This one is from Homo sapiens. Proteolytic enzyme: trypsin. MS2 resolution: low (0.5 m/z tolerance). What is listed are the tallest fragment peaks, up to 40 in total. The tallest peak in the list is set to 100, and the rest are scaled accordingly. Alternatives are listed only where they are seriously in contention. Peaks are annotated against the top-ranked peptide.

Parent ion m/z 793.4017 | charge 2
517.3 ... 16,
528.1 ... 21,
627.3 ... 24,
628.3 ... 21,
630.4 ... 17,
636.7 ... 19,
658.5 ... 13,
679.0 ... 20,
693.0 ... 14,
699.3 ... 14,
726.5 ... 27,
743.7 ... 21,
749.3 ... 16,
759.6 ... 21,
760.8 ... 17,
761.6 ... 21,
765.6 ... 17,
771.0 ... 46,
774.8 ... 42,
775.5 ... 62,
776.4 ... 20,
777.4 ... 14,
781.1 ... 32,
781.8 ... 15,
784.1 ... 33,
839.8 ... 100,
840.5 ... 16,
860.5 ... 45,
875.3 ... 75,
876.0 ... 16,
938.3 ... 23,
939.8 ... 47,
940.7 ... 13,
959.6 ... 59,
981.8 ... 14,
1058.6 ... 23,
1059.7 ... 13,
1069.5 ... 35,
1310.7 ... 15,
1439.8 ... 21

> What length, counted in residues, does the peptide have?
The peptide is 14 residues long.

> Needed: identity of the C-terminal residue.
Lysine, i.e. K.

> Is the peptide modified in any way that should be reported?
Yes. To be listed: cyclisation to pyroglutamate on the N-terminus.

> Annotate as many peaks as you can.
mz,ion
517.3,y4
627.3,b6
630.4,y5
726.5,b7
759.6,y6
784.1,p-H2O 2+
860.5,y7
959.6,y8
1058.6,y9
1059.7,y9 M+1
1069.5,b10
1310.7,b12
1439.8,b13

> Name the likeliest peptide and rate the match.
(-17.03)-QSEAEVVTEIQLEK (99%)

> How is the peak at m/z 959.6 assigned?
m/z 959.6 is assigned as y8, that is, the last 8 residues (VTEIQLEK), charge 1+.